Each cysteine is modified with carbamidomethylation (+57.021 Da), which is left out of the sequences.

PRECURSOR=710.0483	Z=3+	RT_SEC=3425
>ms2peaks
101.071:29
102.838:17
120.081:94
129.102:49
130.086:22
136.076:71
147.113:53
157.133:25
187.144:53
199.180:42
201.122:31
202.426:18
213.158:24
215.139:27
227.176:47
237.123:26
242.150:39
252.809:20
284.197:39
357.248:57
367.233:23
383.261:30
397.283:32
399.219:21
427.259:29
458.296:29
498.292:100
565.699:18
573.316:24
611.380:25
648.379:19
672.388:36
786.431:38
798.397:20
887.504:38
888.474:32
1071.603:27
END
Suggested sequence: ILQEAQNLM[Oxidation]ALTNVDTPLK
Estimated probability: 0.90
Next best: -
Calculated monoisotopic mass: 2127.1246 Da
Precursor error: -0.7 ppm
Intensity explained: 34%
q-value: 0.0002
Precursor neutral mass: 2127.123 Da
Residues whose order the peaks leave open: Q3-M9, A10-T12, P17-L18
Annotated peaks: 101.071 [Q immonium]; 129.102 [y1-H2O]; 130.086 [y1-NH3]; 147.113 [y1]; 199.180 [a2]; 227.176 [b2]; 357.248 [y3]; 458.296 [y4]; 573.316 [y5]; 672.388 [y6]; 786.431 [y7]; 1071.603 [y10]

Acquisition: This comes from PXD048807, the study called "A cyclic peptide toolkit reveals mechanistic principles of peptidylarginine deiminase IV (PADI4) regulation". Sample from Mus musculus. Recorded for this sample: strain: E14 mouse embryonic stem cells; material: cell lysate; genotype: stable expression of human PADI4; extract: cyclic peptide pull-down. Digest: trypsin. MS/MS on Q Exactive, fragmentation by HCD.